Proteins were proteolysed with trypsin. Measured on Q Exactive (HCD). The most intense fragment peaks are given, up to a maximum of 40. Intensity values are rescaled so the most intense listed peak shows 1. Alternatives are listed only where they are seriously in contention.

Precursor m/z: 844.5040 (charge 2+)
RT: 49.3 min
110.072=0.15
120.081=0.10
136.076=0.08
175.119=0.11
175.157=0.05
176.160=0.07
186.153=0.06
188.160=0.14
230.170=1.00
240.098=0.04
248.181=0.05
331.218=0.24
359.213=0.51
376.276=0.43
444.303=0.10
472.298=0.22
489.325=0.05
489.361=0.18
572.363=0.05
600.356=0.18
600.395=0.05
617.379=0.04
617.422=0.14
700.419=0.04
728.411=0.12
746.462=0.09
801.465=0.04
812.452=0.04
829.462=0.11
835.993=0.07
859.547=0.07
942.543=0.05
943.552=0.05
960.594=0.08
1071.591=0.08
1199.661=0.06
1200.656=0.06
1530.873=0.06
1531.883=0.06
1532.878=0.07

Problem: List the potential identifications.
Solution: [TMT6plex]-ELQQTLEQLK[TMT6plex] - 0.99

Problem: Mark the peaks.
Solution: 230.170 -> tag ion, 359.213 -> b1, 376.276 -> y1, 331.218 -> a1, 472.298 -> b2, 489.361 -> y2, 600.356 -> b3, 617.422 -> y3, 728.411 -> b4, 829.462 -> b5, 444.303 -> a2, 746.462 -> y4, 1071.591 -> b7, 960.594 -> y6, 859.547 -> y5, 835.993 -> p-NH3^2, 572.363 -> a3, 943.552 -> b6 isotope, 942.543 -> b6, 600.395 -> y3-NH3, 700.419 -> a4, 801.465 -> a5